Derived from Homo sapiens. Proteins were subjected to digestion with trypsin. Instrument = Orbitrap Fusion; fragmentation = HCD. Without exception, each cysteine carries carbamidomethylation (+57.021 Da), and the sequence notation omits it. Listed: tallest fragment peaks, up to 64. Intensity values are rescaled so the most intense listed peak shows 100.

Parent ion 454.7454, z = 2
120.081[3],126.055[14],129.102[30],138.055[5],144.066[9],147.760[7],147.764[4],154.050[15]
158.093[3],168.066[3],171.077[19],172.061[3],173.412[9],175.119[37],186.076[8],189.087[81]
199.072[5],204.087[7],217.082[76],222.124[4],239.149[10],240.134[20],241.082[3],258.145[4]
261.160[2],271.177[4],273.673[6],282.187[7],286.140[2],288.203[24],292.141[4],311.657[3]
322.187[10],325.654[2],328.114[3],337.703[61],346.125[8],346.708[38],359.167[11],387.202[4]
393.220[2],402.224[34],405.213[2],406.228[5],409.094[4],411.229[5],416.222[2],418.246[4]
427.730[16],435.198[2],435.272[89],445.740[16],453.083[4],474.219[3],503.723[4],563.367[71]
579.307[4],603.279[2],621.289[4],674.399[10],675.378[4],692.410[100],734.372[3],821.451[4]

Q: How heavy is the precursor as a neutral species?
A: 907.476 Da. Working: subtract the proton mass 1.00728 from the m/z, then multiply by 2.

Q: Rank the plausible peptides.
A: SEEKFLR (near certain)

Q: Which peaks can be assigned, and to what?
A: immonium F = 120.08, y1-NH3 = 158.09, y1 = 175.12, a2 = 189.09, b2-H2O = 199.07, b2 = 217.08, int(EK-H2O) = 240.13, int(EK) = 258.15, int(FL) = 261.16, y2-NH3 = 271.18, y4-NH3^2+ = 273.67, y4^2+ = 282.19, y2 = 288.20, b3-H2O = 328.11, y5-H2O^2+ = 337.70, b3 = 346.13, y5^2+ = 346.71, int(EKF-H2O) = 387.20, y6-H2O^2+ = 402.22, int(EKF) = 405.21, y6^2+ = 411.23, y3-NH3 = 418.25, y3 = 435.27, prec-H2O^2+ = 445.74, b4 = 474.22, y4 = 563.37, b5-H2O = 603.28, b5 = 621.29, y5-H2O = 674.40, y5-NH3 = 675.38, y5 = 692.41, b6 = 734.37, y6 = 821.45

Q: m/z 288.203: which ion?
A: Identity of m/z 288.203: y2 - the last 2 residues (LR), charge 1+.